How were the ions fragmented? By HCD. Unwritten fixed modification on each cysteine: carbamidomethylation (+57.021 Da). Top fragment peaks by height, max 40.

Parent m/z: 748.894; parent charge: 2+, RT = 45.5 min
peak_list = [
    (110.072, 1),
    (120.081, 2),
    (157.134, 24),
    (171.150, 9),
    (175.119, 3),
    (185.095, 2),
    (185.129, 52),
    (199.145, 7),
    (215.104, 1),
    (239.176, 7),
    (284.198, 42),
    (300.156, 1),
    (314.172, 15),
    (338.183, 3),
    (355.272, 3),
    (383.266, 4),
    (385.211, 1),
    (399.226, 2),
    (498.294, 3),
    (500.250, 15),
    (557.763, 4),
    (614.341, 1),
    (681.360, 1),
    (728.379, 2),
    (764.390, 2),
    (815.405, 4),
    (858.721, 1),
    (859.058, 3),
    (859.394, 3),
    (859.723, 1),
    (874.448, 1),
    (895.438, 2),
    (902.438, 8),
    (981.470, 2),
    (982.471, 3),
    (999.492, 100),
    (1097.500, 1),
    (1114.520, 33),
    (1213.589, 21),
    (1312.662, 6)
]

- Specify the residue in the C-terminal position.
  R, that is, arginine.

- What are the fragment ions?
  999.492 [y8], 185.129 [b2], 284.198 [b3], 1114.520 [y9], 157.134 [a2], 1213.589 [y10], 314.172 [int(VVD)], 500.250 [y8++], 171.150 [int(VV-CO)], 902.438 [y7], 199.145 [int(VV)], 1312.662 [y11], 383.266 [b4], 815.405 [y6], 557.763 [y9++], 175.119 [y1], 498.294 [b5], 355.272 [a4], 982.471 [y8-NH3], 338.183 [y2], 728.379 [y5], 215.104 [int(VD)], 1097.500 [y9-NH3]

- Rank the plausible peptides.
  AIVVDPSSNLYYR [99%]

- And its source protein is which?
  Cyclic nucleotide-gated channel alpha-3 (CNGA3, Q16281), residues 158 to 170.

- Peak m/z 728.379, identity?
  The peak at m/z 728.379 comes from y5, that is, the last 5 residues (NLYYR), charge 1+.

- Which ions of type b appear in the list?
  b2, b3, b4 and b5.